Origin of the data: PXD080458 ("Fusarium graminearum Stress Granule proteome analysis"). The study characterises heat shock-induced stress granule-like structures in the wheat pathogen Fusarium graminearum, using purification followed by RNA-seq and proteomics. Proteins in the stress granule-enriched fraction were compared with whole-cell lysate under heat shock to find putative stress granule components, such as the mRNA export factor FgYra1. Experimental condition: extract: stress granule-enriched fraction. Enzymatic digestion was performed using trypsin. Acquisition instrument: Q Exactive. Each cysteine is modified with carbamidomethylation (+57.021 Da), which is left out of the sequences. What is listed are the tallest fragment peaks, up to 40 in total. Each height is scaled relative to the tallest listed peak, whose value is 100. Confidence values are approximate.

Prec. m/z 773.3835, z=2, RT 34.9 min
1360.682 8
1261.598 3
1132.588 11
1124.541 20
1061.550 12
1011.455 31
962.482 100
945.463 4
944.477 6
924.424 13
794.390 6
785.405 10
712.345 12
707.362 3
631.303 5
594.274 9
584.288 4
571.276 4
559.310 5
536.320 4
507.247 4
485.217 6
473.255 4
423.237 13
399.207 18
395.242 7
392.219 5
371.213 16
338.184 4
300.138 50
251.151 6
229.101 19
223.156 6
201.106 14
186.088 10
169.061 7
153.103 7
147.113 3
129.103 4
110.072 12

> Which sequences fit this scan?
GQPMAVPASLSDSTGK (confident)

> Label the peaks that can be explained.
147.113 y1 +K
392.219 y4 +STG
507.247 y5 +D
594.274 y6 +S
707.362 y7 +L
794.390 y8 +S
962.482 y10 +PA
1061.550 y11 +V
1132.588 y12 +A
1360.682 y14 +PM
186.088 b2 +GQ
485.217 b5 +PMA
584.288 b6 +V
129.103 y1-18
944.477 y10-18
945.463 y10-17
169.061 b2-17
201.106 internal PM-28
229.101 internal PM
300.138 internal PMA
399.207 internal PMAV
571.276 internal PASLSD

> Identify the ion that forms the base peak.
Identity of m/z 962.482: y10 - the last 10 residues (PASLSDSTGK), charge 1+.

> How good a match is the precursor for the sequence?
We calculate m/z 773.3825, so the error is +1.3 ppm.